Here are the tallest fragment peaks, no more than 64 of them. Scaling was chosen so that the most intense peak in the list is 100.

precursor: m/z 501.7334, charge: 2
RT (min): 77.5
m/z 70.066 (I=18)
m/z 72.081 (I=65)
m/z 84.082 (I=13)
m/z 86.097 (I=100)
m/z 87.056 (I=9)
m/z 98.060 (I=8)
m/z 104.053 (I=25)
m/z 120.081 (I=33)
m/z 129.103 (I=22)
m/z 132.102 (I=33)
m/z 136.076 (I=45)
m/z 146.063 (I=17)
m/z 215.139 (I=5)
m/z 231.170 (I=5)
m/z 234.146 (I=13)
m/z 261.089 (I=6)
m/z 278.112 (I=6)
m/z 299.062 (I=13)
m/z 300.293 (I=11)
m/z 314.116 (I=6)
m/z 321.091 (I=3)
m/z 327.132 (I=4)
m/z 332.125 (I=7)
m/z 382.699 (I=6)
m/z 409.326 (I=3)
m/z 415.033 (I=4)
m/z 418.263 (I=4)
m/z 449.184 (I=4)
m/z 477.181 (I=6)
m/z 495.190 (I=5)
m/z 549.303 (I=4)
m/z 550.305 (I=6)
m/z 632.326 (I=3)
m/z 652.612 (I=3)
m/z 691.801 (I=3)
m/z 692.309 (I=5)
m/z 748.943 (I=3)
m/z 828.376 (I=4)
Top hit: EMAYYNVL (almost certain, 99%)
Monoisotopic mass: 1001.4528 Da
Intensity explained: 61%
Measured neutral mass: 1001.452 Da
Residues the ladder does not order: E1-M2, Y5-N6
Interpreted peaks: {"72.08": "Imm-V", "86.10": "Imm-L/I", "87.06": "Imm-N", "104.05": "Imm-M", "132.10": "y(1)", "136.08": "Imm-Y", "231.17": "y(2)", "261.09": "b(2)", "278.11": "YN internal", "314.12": "b(3)-H2O", "327.13": "YY internal", "332.13": "b(3)", "477.18": "b(4)-H2O", "495.19": "b(4)"}

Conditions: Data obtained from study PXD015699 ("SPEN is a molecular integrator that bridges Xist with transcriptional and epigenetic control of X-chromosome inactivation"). Species: Mus musculus. Conditions of this sample: material: nuclear extract; extract: GFP-trap immunoprecipitate. Peptides were produced with trypsin as the protease. Fragment spectra were generated by HCD and measured on Q Exactive HF-X.